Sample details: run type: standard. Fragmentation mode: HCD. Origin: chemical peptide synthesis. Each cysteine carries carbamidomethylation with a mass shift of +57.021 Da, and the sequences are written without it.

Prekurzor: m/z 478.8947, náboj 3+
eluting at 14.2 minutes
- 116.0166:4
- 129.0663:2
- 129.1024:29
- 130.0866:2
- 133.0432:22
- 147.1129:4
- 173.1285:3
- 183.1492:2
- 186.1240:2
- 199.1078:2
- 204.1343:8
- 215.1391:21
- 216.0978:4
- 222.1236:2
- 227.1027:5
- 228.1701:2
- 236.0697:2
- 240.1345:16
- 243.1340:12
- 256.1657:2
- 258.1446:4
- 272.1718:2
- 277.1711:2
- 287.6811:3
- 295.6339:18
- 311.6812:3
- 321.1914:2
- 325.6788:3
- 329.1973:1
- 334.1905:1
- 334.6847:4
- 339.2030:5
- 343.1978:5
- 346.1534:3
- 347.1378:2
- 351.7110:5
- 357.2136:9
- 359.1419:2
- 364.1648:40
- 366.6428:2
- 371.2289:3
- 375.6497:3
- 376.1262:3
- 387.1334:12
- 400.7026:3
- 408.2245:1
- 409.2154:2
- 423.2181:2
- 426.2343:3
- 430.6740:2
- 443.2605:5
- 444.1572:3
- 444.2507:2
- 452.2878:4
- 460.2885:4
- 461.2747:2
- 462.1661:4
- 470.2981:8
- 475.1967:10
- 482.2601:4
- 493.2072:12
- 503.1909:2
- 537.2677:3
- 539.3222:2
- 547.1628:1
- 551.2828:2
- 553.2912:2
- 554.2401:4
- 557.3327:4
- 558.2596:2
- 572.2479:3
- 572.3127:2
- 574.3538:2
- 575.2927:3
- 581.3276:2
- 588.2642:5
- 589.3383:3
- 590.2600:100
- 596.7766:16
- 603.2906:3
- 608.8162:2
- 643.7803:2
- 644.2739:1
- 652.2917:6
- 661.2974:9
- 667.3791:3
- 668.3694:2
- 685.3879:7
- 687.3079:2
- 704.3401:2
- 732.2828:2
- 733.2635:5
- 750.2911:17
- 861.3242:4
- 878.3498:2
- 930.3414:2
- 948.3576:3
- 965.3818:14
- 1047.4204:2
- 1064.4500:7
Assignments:
m/z 129.1024: y1-H2O
m/z 130.0866: y1-NH3
m/z 133.0432: imm C(cam)
m/z 147.1129: y1
m/z 186.1240: y2-H2O
m/z 199.1078: internal PE-CO
m/z 204.1343: y2
m/z 215.1391: a2
m/z 216.0978: internal SQ
m/z 227.1027: internal PE
m/z 228.1701: internal KV
m/z 240.1345: internal EK-H2O
m/z 243.1340: b2
m/z 258.1446: internal EK
m/z 295.6339: y5++
m/z 334.1905: b6-H2O++
m/z 334.6847: b6-NH3++
m/z 339.2030: internal EKV-H2O
m/z 343.1978: b6++
m/z 346.1534: y3-H2O
m/z 347.1378: y3-NH3
m/z 357.2136: internal EKV
m/z 364.1648: y3
m/z 366.6428: y6-H2O++
m/z 371.2289: b3
m/z 375.6497: y6++
m/z 376.1262: internal SQC
m/z 387.1334: internal CPE
m/z 430.6740: y7-H2O++
m/z 443.2605: internal KVSQ
m/z 444.1572: internal PECG
m/z 452.2878: b4-H2O
m/z 470.2981: b4
m/z 475.1967: y4-H2O
m/z 493.2072: y4
m/z 539.3222: b5-H2O
m/z 547.1628: internal CPEC
m/z 557.3327: b5
m/z 572.2479: y5-H2O
m/z 588.2642: y10-NH3++
m/z 590.2600: y5
m/z 596.7766: y10++
m/z 652.2917: y11-H2O++
m/z 661.2974: y11++
m/z 667.3791: b6-H2O
m/z 685.3879: b6
m/z 732.2828: y6-H2O
m/z 733.2635: y6-NH3
m/z 750.2911: y6
m/z 861.3242: y7-NH3
m/z 878.3498: y7
m/z 948.3576: y8-NH3
m/z 965.3818: y8
m/z 1047.4204: y9-NH3
m/z 1064.4500: y9
Sequences that fit:
  LEKVSQCPECGK | 99%
PTMs: only the fixed ones | Formula: C58H99N17O21S2 | Calculated monoisotopic mass: 1433.6643 Da | Precursor error: -1.4 ppm | Explained intensity: 82% | Cleavages seen: 11 of 11 | Order taken from the database: none